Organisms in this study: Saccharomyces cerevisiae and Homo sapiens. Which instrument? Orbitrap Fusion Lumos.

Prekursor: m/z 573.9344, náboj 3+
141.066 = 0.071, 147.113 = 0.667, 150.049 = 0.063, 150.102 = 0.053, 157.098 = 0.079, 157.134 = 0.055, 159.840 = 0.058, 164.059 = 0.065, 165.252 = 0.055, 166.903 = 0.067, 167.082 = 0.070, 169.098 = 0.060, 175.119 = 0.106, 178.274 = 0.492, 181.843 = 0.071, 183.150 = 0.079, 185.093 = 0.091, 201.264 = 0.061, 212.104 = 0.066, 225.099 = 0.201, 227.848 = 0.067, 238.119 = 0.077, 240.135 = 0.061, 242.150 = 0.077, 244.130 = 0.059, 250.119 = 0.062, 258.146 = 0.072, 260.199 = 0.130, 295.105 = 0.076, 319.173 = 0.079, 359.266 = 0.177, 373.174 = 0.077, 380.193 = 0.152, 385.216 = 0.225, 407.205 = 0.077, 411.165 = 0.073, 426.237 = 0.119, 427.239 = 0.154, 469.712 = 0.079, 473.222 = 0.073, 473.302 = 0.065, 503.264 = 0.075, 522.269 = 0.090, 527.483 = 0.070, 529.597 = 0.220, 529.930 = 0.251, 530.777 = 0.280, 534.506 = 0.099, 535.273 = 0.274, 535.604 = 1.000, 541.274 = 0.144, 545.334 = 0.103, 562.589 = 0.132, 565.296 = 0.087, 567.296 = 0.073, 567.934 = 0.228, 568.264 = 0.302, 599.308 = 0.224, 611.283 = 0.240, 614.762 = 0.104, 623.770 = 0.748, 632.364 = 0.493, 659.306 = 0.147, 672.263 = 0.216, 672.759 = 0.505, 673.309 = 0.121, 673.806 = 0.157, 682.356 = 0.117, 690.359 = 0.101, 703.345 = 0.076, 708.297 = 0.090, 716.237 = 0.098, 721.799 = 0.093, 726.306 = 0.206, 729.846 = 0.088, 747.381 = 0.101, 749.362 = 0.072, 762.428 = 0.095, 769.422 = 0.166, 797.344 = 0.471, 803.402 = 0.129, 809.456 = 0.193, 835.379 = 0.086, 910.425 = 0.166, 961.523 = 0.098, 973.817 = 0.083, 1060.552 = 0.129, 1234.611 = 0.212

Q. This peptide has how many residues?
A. A total of 15 residues.

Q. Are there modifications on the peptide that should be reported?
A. Yes - phosphorylation on S3.

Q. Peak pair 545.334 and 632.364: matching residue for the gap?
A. Gap of 87.030 observed, consistent with residue mass 87.032 for serine (S).

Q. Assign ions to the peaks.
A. 147.113 is y1; 225.099 is b2-H2O; 260.199 is y2; 359.266 is y3; 373.174 is SADV internal; 385.216 is y7^2+; 411.165 is HSAD internal; 522.269 is y10-NH3^2+; 530.777 is y10^2+; 541.274 is precursor-H3PO4^3+; 545.334 is y5; 567.934 is precursor-H2O^3+; 568.264 is precursor-NH3^3+; 599.308 is y11^2+; 632.364 is y6; 672.263 is b12-H2O^2+; 672.759 is b12-NH3^2+; 690.359 is y13-H3PO4^2+; 721.799 is b13-H2O^2+; 747.381 is y14-H3PO4^2+; 769.422 is y7; 1060.552 is y10

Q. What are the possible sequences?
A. QNS[Phospho]LHGSFHSADVLK (high, 99%)